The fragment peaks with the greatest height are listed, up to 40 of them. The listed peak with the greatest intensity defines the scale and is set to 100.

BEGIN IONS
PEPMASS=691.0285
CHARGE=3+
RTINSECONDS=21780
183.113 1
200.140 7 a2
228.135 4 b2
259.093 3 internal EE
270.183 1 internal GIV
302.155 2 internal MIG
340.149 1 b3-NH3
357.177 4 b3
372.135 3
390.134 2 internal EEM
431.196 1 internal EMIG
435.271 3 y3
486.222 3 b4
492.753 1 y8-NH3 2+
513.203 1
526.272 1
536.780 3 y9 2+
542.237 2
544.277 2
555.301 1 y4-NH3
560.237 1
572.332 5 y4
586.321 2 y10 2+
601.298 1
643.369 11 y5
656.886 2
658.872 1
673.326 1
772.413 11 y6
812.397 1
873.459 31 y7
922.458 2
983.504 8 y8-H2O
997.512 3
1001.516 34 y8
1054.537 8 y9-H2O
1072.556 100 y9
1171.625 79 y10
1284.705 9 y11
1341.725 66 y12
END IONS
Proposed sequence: NLEEMIGIVAQTEAHFIR
Match probability: 99%
Theoretical neutral mass: 2070.0568 Da
Matched intensity: 94%
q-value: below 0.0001
Source protein: Myosin-B/C (O00936)
Position in protein: 658-675
Protein's organism: Toxoplasma gondii
Measured neutral mass: 2070.064 Da
Residues whose order the peaks leave open: N1-L2, M5-I6, F16-R18

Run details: The study covers Homo sapiens and Toxoplasma gondii RH. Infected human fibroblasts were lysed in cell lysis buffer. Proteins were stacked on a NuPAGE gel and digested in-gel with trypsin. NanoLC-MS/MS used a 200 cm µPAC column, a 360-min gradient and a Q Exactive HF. Sample conditions: strain: RH AP2XII-1 mAID / AP2XI-2 mAID; material: infected human foreskin fibroblast cells; genotype: AP2XII-1 and AP2XI-2 conditional double knockdown (auxin-inducible degron); treatment: indole-3-acetic acid (AP2 depletion); time: 48 h; medium: DMEM with 10% fetal bovine serum. Protease for the digest: trypsin. Spectrometer: Q Exactive HF.